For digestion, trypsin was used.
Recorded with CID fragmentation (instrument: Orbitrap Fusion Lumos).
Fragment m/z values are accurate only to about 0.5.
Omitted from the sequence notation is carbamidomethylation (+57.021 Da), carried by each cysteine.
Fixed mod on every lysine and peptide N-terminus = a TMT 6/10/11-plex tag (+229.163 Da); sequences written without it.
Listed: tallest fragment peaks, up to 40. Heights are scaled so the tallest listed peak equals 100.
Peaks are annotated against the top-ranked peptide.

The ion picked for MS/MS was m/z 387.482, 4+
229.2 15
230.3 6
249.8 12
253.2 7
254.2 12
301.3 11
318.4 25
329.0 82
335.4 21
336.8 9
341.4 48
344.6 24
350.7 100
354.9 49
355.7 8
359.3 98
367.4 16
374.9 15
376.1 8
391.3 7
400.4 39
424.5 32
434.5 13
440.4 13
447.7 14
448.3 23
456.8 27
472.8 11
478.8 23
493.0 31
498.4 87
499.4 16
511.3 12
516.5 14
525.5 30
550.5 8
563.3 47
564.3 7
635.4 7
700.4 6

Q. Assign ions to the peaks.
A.
y2 +PL: 229.2
y4 +LR: 498.4
y4^2: 249.8
y5 +H: 635.4
y5^2: 318.4
y6^2 +L: 374.9
y7^2 +V: 424.5
y8^2 +H: 493.0
y8^3: 329.0
y9^2 +D: 550.5
b1 +A: 301.3
b2 +F: 448.3
b3 +D: 563.3
b4 +H: 700.4
b5^2 +V: 400.4
b6^2 +L: 456.8
b7^2 +H: 525.5
b9^3 +LR: 440.4
b5-H2O^2: 391.3
b7-H2O^2: 516.5
b4^2 or b7^3: 350.7
y9^3 or y3-H2O: 367.4
y4+i: 499.4
b3+i: 564.3

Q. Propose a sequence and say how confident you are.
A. AFDHVLHLRPL (0.99)

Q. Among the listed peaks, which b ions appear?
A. b1, b2, b3, b4, b5, b6, b7 and b9.

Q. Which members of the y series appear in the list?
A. y2, y4, y5, y6, y7, y8 and y9.

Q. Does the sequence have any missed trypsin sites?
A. Zero missed sites.

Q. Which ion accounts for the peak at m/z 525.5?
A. m/z 525.5 corresponds to b7^2, i.e. the first 7 residues (AFDHVLH), charge 2+.